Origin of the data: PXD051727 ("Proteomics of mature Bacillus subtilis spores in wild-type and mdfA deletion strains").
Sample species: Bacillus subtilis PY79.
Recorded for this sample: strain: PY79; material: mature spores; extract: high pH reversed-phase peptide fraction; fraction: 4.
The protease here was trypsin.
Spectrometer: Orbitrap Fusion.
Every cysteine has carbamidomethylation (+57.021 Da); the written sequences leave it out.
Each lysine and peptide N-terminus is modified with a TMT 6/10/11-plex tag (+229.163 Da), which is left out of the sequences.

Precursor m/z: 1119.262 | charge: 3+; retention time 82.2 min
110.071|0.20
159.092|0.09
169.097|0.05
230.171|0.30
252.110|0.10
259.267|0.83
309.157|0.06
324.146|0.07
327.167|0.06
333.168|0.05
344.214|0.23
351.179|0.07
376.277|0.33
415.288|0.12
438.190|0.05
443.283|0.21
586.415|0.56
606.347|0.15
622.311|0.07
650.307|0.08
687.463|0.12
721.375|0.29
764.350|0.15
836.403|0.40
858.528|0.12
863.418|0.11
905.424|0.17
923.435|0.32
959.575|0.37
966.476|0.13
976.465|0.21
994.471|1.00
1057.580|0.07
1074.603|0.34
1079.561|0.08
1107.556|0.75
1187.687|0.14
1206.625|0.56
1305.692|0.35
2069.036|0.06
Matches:
1) NVYDDSAIVVPAGTWHNVIN(deam)TGNTPLK isolated at M+1 (0.85)
2) none of these (0.15)
Modified residues: deamidation on N20
Bonds covered: 18 of 26
Protein: Uncharacterized protein YrkC (yrkC, P54430)
Position in protein: 133-159
Protein's organism: Bacillus subtilis
Precursor neutral mass: 3354.764 Da (M+1 peak)
Peak annotations:
y1	376.28
y3	586.42
y4	687.46
y6	858.53
y7	959.58
y8	1074.60
y9	1187.69
b1	344.21
b2	443.28
b3	606.35
b4	721.38
b5	836.40
b6	923.44
b7	994.47
b8	1107.56
b9	1206.63
b10	1305.69
b17	2069.04
y8-17	1057.58
b6-18	905.42
b7-18	976.47
a2	415.29
a7	966.48
a8	1079.56
PA internal	169.10
HN internal	252.11
WH internal	324.15
PAGT internal	327.17
HNV internal	351.18
WHN internal	438.19
PAGTWH internal	650.31
Imm-H	110.07
Imm-W	159.09
cleaved tag	230.17